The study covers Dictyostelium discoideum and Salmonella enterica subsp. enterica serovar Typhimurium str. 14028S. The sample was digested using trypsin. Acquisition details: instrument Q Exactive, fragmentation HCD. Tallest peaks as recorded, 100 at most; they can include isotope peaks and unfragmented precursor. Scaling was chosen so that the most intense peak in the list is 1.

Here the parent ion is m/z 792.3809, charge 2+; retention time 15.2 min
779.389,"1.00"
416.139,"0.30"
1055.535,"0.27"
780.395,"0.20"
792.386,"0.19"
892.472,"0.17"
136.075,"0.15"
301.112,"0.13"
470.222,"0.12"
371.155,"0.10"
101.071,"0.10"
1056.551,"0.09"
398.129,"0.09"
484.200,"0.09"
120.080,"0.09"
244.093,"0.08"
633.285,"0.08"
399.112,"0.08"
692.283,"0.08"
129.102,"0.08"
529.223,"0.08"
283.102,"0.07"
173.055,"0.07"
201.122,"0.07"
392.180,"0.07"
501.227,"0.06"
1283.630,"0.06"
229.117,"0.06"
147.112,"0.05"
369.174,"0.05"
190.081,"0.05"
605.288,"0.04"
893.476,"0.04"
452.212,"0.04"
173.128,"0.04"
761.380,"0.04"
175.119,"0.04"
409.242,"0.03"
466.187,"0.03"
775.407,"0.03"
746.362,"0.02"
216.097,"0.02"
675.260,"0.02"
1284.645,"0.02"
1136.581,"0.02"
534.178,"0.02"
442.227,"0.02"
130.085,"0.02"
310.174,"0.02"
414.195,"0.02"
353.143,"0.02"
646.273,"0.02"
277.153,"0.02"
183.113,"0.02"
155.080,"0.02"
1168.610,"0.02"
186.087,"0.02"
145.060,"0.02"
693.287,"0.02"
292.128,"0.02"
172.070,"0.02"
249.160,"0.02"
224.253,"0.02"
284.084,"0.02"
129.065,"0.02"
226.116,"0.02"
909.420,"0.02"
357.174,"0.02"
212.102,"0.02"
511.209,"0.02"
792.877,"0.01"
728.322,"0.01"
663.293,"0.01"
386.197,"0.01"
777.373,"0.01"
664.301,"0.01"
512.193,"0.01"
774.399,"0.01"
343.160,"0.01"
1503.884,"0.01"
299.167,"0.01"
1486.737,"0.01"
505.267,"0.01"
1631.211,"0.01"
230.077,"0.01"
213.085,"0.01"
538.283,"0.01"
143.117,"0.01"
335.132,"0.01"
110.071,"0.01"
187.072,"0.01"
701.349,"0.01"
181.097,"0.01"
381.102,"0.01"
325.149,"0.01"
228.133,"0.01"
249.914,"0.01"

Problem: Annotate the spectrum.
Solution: y7 = 779.39, b4 = 416.14, y9 = 1055.54, y7 isotope = 780.40, y8 = 892.47, imm(Y) = 136.08, b3 = 301.11, internal-PGSEV = 470.22, internal-PGSE = 371.16, imm(Q) = 101.07, b4-H2O = 398.13, internal-QD = 244.09, internal-PGSEVY = 633.29, b4-NH3 = 399.11, b6 = 692.28, y1-H2O = 129.10, b5 = 529.22, b3-H2O = 283.10, b2 = 173.06, internal-DI-CO = 201.12, internal-DIY = 392.18, a5 = 501.23, internal-DI = 229.12, y1 = 147.11, y8 isotope = 893.48, y7-H2O = 761.38, y3 = 409.24, internal-QD-CO = 216.10, b6-NH3 = 675.26, y1-NH3 = 130.09, y2 = 310.17, internal-GQDI = 414.20, internal-IY = 277.15, internal-PG = 155.08, y10 = 1168.61, internal-GQ = 186.09, a2 = 145.06, b6 isotope = 693.29, internal-IY-CO = 249.16, b3-NH3 = 284.08, internal-QDI = 357.17, b5-H2O = 511.21, b5-NH3 = 512.19, y4 = 538.28

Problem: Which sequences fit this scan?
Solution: DGQDIYIPGSEVYK
Match probability: 99%

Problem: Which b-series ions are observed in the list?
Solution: b2, b3, b4, b5 and b6.

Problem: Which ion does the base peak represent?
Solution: m/z 779.389, ion y7, the last 7 residues (PGSEVYK), charge 1+.

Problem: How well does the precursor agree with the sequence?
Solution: A theoretical m/z of 792.3830 puts the error at -2.7 ppm.